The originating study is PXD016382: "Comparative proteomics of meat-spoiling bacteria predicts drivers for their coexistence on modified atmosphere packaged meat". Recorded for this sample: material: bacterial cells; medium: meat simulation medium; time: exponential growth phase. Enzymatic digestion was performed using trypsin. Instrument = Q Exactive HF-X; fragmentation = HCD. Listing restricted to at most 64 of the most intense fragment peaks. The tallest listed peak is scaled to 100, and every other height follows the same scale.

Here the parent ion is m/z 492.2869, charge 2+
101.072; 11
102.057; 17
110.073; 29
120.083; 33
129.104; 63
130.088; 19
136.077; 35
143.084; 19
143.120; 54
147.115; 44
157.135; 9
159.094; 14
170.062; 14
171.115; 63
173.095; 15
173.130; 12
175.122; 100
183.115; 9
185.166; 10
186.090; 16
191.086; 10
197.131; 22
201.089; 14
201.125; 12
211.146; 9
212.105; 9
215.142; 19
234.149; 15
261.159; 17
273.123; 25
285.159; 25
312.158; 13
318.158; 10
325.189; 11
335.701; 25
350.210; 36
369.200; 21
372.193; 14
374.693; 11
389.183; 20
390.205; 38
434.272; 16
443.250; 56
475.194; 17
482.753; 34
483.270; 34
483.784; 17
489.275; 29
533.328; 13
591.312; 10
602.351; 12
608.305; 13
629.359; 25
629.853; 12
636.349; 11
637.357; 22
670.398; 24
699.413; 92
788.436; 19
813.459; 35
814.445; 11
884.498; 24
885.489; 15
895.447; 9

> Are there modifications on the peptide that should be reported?
None to report.

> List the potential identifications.
1. VANPLVENK: firm, 99%

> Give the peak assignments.
imm. E	102.057
y1-18	129.104
y1-17	130.088
a2	143.120
y1	147.115
b2	171.115
y2	261.159
b3	285.159
y6^2	350.210
y3-18	372.193
y3	390.205
y4	489.275
y6	699.413
y7	813.459
y8	884.498

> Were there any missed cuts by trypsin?
None present.